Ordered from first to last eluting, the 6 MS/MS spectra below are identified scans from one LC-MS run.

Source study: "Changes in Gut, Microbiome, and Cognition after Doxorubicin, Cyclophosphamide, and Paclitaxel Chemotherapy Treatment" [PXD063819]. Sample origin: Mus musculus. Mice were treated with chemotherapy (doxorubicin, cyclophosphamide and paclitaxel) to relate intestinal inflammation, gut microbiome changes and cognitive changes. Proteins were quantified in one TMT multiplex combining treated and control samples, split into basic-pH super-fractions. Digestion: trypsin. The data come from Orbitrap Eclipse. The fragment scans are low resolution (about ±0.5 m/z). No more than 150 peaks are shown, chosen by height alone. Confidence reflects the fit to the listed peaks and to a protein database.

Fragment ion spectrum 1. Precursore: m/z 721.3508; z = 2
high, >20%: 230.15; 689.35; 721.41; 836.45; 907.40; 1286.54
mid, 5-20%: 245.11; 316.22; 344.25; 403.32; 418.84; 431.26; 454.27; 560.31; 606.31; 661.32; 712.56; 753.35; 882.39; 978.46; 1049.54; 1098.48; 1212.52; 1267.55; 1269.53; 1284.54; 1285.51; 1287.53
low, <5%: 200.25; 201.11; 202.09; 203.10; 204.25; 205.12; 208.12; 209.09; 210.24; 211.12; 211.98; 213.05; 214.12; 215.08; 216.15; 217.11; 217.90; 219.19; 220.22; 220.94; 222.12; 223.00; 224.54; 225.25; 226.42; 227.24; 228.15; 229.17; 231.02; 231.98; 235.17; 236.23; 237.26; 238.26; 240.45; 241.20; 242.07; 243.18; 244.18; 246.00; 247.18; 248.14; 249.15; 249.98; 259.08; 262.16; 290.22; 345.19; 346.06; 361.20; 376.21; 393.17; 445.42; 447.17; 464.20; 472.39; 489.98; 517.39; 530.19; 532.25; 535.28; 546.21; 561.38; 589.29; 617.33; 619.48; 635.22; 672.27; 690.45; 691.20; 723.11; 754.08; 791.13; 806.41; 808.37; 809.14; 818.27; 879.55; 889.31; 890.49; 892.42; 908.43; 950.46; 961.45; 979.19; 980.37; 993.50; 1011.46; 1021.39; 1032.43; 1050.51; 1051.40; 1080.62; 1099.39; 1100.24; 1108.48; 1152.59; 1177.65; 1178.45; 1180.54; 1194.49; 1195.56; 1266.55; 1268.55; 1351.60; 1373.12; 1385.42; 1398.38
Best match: [TMT6plex]-NSEEFAAAMSR
Estimated confidence: confident
Matched peaks:
ion	m/z
y2-H2O	244.18
y2-NH3	245.11
y2	262.16
a1	316.22
b1	344.25
y3-NH3	376.21
y3	393.17
a2	403.32
b2	431.26
y4-NH3	447.17
y4	464.20
a3	532.25
y5	535.28
b3	560.31
b3 M+1	561.38
y6-NH3	589.29
y6	606.31
a4	661.32
b4-NH3	672.27
b4	689.35
b4 M+1	690.45
prec-H2O(2+)	712.56
y7	753.35
a5	808.37
b5	836.45
y8	882.39
b6-NH3	890.49
b6	907.40
b6 M+1	908.43
a7	950.46
b7-NH3	961.45
b7	978.46
y9-H2O	993.50
y9	1011.46
b8-NH3	1032.43
b8	1049.54
b8 M+1	1050.51
y10	1098.48
y10 M+1	1099.39
a9	1152.59
b9	1180.54
b10	1267.55
b10 M+1	1268.55

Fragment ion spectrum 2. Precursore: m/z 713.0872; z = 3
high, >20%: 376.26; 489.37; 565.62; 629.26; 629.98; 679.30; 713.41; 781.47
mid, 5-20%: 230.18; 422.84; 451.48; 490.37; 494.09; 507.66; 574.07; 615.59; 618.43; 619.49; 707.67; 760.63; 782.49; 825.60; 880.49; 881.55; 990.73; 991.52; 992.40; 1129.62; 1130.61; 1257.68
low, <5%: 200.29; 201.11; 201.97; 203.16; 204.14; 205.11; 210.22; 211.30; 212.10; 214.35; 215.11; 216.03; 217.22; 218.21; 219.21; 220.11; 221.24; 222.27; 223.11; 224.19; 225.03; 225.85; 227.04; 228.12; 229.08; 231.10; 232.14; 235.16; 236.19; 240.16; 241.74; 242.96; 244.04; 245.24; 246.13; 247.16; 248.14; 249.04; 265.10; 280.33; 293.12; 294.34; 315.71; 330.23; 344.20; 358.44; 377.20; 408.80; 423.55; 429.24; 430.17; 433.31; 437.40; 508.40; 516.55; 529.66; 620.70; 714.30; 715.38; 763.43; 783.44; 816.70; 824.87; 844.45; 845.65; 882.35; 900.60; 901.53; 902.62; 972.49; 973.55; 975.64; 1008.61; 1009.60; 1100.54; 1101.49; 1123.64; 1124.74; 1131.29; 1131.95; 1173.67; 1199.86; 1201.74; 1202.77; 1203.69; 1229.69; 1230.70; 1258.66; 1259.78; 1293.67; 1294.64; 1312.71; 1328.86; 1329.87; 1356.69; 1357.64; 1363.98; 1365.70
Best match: [TMT6plex]-K[TMT6plex]AGEGLDQVYELK[TMT6plex]
Estimated confidence: confident
Matched peaks:
ion	m/z
b1(2+)	294.34
y1	376.26
y1 M+1	377.20
b4(2+)	422.84
b5(2+)	451.48
y2	489.37
y2 M+1	490.37
b7(2+)	565.62
y3	618.43
y3 M+1	619.49
b8(2+)	629.26
b9(2+)	679.30
b10(2+)	760.63
y4	781.47
y4 M+1	782.49
b11(2+)	824.87
b4	844.45
b4 M+1	845.65
y5	880.49
b5	901.53
b5 M+1	902.62
y6-NH3	991.52
y6	1008.61
y6 M+1	1009.60
y7	1123.64
y7 M+1	1124.74
b7	1129.62
b7 M+1	1130.61
b8	1257.68
b8 M+1	1258.66

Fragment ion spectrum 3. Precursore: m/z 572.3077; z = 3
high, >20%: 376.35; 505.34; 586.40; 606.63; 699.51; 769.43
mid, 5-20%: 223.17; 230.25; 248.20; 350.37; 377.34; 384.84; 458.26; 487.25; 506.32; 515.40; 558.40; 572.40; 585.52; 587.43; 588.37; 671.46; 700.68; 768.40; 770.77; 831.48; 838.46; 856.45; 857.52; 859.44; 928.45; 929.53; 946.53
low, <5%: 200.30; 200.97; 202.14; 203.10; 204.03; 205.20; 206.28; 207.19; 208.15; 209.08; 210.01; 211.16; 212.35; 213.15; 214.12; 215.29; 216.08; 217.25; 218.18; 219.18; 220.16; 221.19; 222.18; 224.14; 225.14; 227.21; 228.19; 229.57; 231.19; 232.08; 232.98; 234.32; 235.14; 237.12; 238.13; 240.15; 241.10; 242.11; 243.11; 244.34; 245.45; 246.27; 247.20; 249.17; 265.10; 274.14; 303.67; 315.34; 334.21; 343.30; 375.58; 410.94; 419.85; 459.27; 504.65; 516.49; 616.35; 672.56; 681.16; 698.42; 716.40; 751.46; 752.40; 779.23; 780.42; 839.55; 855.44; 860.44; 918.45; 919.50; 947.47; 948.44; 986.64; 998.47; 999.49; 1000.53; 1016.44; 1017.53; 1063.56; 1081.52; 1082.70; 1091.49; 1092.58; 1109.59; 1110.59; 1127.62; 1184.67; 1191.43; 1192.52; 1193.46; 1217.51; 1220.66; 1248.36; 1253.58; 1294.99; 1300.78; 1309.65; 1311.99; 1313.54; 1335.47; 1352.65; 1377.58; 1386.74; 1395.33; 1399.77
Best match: [TMT6plex]-LDGALC[Carbamidomethyl]SYTEK[TMT6plex]
Estimated confidence: confident
Matched peaks:
ion	m/z
a1	315.34
b1	343.30
b5(2+)	350.37
y1	376.35
y1 M+1	377.34
y5-H2O(2+)	419.85
b2	458.26
b2 M+1	459.27
a3 or y2-H2O	487.25
y2	505.34
y2 M+1	506.32
b3	515.40
b3 M+1	516.49
a4	558.40
b4	586.40
b4 M+1	587.43
a5	671.46
b5	699.51
b5 M+1	700.68
y4-H2O	751.46
y4-H2O M+1	752.40
y4	769.43
y5-H2O	838.46
y5-H2O M+1	839.55
y5	856.45
y5 M+1	857.52
b6	859.44
b6 M+1	860.44
b7-H2O	928.45
b7-H2O M+1	929.53
b7	946.53
b7 M+1	947.47
y6-H2O	998.47
y6-H2O M+1	999.49
y6	1016.44
y6 M+1	1017.53

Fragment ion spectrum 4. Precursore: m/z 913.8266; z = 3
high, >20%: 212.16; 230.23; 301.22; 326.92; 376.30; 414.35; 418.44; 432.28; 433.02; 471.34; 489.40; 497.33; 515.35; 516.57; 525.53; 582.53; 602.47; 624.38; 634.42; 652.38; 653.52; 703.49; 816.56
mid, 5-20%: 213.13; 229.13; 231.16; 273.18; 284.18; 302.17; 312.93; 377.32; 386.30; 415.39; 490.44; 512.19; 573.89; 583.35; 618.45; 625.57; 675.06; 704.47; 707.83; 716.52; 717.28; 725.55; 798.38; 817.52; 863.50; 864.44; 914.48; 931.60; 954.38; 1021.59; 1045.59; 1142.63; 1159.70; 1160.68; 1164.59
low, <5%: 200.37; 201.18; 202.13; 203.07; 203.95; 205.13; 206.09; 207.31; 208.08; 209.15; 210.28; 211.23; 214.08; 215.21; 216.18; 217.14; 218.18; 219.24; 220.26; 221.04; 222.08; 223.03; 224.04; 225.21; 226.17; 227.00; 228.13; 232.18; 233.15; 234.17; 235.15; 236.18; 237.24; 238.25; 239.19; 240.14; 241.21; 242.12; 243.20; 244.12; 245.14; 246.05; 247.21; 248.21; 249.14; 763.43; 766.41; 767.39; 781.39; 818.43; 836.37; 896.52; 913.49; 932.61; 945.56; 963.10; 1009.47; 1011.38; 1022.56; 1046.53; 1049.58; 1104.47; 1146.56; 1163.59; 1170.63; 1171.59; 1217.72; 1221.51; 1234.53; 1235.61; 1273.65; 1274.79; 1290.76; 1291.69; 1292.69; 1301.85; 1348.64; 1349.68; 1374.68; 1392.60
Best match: [TMT6plex]-AITHPNWNANTMNNDLTLLK[TMT6plex]
Estimated confidence: confident
Matched peaks:
ion	m/z
a1	273.18
b1	301.22
b4(2+)	326.92
y1	376.30
y1 M+1	377.32
a2	386.30
b2	414.35
b2 M+1	415.39
b6(2+)	432.28
y2-H2O	471.34
y2	489.40
y2 M+1	490.44
b3-H2O	497.33
b3	515.35
b7(2+)	525.53
b8(2+)	582.53
y3	602.47
a4	624.38
b4-H2O	634.42
b4	652.38
b4 M+1	653.52
b10(2+)	675.06
y4	703.49
y4 M+1	704.47
b11-H2O(2+)	716.52
b11(2+)	725.55
y5	816.56
y5 M+1	817.52
b6	863.50
b6 M+1	864.44
y6	931.60
y6 M+1	932.61
a7	1021.59
y7	1045.59
y7 M+1	1046.53
b7	1049.58
y8-NH3	1142.63
y8	1159.70
b9	1234.53
y9	1290.76
b10	1348.64
b10 M+1	1349.68

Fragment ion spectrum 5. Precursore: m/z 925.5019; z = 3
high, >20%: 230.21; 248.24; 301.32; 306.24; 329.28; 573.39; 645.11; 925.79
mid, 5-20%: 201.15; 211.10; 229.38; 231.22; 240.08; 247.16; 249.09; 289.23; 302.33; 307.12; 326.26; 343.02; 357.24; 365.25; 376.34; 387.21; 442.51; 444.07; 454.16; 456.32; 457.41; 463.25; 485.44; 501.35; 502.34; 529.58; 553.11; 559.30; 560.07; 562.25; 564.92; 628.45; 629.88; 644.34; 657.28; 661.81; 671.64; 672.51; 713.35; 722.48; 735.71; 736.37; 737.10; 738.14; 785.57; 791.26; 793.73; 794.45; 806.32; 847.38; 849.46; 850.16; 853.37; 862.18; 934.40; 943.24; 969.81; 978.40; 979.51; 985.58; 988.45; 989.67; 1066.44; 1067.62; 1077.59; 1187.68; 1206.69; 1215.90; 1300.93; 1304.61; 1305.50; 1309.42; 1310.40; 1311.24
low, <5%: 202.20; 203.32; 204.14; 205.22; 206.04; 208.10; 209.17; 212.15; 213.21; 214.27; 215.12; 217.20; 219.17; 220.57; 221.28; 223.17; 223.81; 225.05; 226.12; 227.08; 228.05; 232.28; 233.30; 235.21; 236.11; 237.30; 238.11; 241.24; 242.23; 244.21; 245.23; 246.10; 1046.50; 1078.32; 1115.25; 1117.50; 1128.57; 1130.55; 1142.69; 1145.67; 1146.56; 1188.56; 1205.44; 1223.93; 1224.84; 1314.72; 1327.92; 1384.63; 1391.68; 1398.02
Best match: [TMT6plex]-VLSDSGK[TMT6plex]PVEVQVSAVWNDMR
Estimated confidence: confident
Matched peaks:
ion	m/z
y2-NH3	289.23
a1	301.32
y2	306.24
b1	329.28
b2	442.51
a3	501.35
b3	529.58
b7(2+)	573.39
b4	644.34
b9(2+)	671.64
b5-H2O	713.35
b10(2+)	736.37
b11(2+)	785.57
b12(2+)	849.46
y8	978.40
y8 M+1	979.51
y17(2+)	1066.44
y9	1077.59
b7	1145.67
b7 M+1	1146.56
y20(2+)	1223.93
b20(2+)	1300.93
y11	1304.61

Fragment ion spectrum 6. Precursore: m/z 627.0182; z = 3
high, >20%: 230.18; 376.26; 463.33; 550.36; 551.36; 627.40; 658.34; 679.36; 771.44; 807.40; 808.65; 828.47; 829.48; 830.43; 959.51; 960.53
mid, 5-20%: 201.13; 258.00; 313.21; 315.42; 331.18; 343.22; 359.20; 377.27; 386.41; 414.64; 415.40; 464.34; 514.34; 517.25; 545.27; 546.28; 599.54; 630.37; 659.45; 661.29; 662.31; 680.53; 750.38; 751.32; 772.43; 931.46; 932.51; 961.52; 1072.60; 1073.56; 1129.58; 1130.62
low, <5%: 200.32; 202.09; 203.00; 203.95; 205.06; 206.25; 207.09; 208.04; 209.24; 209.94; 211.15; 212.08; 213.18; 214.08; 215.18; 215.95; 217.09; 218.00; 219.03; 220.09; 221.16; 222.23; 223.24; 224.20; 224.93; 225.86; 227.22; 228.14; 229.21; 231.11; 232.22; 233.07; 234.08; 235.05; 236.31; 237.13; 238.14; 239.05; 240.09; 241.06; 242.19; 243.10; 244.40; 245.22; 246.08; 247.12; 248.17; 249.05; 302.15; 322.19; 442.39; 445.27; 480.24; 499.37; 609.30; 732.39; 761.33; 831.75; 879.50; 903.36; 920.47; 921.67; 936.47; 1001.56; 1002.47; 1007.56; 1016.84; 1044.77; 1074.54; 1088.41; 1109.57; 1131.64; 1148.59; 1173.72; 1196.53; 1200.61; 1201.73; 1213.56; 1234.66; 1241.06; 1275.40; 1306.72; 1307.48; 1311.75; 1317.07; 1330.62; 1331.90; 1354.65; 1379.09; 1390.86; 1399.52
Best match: [TMT6plex]-EWLLGMLGAESSK[TMT6plex]
Estimated confidence: confident
Matched peaks:
ion	m/z
a1	331.18
b1	359.20
y1	376.26
y1 M+1	377.27
b5(2+)	414.64
y2-H2O	445.27
y2	463.33
y2 M+1	464.34
b6(2+)	480.24
b2	545.27
y3	550.36
y3 M+1	551.36
a3	630.37
b3	658.34
b3 M+1	659.45
y4-H2O	661.29
y4	679.36
y5-H2O	732.39
y5	750.38
y5 M+1	751.32
b4	771.44
b4 M+1	772.43
y6	807.40
b5	828.47
b5 M+1	829.48
y7	920.47
b6	959.51
b6 M+1	960.53
b7	1072.60
b7 M+1	1073.56
b8	1129.58
b8 M+1	1130.62
b9	1200.61